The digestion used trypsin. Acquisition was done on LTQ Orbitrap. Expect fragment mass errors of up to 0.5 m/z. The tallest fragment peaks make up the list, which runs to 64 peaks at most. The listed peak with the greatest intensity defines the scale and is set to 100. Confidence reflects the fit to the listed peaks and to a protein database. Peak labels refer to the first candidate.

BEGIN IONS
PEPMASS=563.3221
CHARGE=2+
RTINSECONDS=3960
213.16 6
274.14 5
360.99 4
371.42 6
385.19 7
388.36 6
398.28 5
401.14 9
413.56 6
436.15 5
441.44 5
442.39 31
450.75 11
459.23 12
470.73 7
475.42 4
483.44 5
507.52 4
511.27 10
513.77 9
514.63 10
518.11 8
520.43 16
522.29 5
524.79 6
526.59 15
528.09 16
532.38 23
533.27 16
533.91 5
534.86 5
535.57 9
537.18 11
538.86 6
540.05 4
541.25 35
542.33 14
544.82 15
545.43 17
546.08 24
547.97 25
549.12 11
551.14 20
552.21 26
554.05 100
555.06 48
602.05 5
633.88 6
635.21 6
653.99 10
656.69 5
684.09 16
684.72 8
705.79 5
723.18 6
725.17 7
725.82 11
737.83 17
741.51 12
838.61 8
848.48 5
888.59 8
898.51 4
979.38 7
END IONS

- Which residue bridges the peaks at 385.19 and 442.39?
  The gap amounts to 57.20; the matching residue is glycine (G) at residue mass 57.02.

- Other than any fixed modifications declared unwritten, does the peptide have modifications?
  Yes. Mods: a heavy SILAC label on R11.

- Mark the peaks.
  385.19 (y3 +FGR(+6)), 442.39 (y4 +G), 838.61 (y8), 401.14 (b4), 741.51 (b8), 888.59 (b9 +F), 554.05 (prec-H2O^2+)

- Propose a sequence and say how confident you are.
  GETLGLIGFGR(+6)
Probability correct: 99%

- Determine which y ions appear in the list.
  y3, y4 and y8.

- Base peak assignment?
  Ion prec-H2O^2+ is the peak at m/z 554.05: the whole peptide after loss of water.